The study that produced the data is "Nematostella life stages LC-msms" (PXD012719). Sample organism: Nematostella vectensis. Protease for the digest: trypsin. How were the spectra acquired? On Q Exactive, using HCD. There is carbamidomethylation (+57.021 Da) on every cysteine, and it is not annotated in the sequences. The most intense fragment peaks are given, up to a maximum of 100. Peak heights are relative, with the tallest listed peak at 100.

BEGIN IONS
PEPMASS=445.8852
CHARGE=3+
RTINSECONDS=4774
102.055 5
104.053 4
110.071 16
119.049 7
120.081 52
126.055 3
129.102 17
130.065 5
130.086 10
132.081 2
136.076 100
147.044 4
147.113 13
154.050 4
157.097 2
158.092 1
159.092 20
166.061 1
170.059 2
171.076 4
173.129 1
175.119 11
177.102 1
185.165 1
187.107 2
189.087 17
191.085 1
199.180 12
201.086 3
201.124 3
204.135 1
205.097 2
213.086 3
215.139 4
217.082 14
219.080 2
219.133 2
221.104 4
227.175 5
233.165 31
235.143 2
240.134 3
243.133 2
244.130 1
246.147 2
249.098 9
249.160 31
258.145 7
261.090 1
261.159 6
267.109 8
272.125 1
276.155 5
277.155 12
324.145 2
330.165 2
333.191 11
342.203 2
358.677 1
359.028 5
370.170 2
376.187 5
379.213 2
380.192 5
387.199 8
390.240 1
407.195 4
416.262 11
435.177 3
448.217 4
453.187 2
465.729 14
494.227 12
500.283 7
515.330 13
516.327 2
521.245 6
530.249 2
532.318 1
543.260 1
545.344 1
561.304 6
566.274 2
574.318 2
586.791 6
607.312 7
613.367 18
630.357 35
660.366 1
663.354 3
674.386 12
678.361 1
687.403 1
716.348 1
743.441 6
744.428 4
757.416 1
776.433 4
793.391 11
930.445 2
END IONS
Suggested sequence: YLEHWLSMEK
Match confidence: near certain
Not ruled out: none
Formula: C62H90N14O17S
Calculated monoisotopic mass: 1334.6329 Da
Precursor error: +0.6 ppm
Intensity explained: 43%
Protein match: phosphoenolpyruvate carboxykinase (GTP) (NEMVEDRAFT_v1g166171, A7S417)
Protein positions: 493-502
Organism: Nematostella vectensis
Measured neutral mass: 1334.634 Da
Residues whose order the peaks leave open: none
Annotation:
immonium E 102.055
immonium M 104.053
immonium H 110.071
y1-H2O+ 129.102
y1-NH3+ 130.086
immonium Y 136.076
y1+ 147.113
immonium W 159.092
a2+ 249.160
y2-H2O+ 258.145
y2+ 276.155
b2+ 277.155
internal LEH 380.192
y3+ 407.195
internal EHW-H2O 435.177
internal EHW 453.187
y7++ 465.729
y4+ 494.227
y8-H2O++ 521.245
y8++ 530.249
b4+ 543.260
internal LEHW 566.274
y9++ 586.791
y5+ 607.312
y6+ 793.391
y7+ 930.445